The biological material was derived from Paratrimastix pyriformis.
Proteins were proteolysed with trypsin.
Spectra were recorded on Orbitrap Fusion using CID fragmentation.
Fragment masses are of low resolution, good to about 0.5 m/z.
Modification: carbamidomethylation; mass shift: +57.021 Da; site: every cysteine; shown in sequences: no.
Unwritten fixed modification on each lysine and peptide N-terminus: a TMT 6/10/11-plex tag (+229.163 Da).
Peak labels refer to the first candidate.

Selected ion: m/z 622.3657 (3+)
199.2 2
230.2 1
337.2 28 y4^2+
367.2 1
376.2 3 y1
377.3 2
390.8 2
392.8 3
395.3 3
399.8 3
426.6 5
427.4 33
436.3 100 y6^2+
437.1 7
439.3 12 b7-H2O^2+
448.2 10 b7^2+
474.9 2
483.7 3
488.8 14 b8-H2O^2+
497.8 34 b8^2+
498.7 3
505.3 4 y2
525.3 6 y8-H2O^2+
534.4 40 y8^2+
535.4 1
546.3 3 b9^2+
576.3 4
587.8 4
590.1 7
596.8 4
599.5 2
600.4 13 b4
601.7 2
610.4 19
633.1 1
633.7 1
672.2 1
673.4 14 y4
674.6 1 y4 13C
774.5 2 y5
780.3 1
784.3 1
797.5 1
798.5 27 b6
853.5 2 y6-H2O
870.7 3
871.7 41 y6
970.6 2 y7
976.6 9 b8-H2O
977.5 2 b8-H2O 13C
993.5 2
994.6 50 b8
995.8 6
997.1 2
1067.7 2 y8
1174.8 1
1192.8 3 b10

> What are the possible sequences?
TTPAPTPVPTPAEK
Est. probability: 0.99

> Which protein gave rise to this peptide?
26S proteasome non-ATPase regulatory subunit 3 (PAPYR_5327, A0ABQ8UKQ9), residues 5 to 18.

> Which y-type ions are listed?
y1, y2, y4, y5, y6, y7 and y8.

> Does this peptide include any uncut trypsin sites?
It has none.